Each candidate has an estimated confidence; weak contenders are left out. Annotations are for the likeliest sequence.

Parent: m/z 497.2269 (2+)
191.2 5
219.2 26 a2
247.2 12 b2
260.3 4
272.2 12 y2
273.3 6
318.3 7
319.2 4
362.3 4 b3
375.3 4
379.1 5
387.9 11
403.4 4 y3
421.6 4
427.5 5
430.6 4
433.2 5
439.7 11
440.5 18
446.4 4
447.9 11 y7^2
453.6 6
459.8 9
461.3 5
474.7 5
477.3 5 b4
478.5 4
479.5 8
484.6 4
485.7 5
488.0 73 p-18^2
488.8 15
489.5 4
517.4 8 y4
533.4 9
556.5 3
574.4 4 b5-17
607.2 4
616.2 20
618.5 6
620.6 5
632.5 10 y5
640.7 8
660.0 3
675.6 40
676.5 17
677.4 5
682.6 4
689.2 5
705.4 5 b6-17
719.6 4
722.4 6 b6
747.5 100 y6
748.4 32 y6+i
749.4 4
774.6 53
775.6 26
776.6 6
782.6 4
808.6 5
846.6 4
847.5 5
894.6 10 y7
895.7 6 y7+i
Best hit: VFDDNMPR [firm, 99%]
Matched intensity: 45%; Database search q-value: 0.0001

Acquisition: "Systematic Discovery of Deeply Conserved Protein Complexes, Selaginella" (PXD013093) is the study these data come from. The biological source of the sample is Selaginella moellendorffii. Sample conditions: run type: fraction series; material: green tissue; extract: native protein extract, size exclusion chromatography; fraction: SEC fraction 26. Digestion protease: trypsin. The mass spectrometer used for acquisition was Orbitrap Fusion Lumos. Fragment tolerance: 0.5 m/z.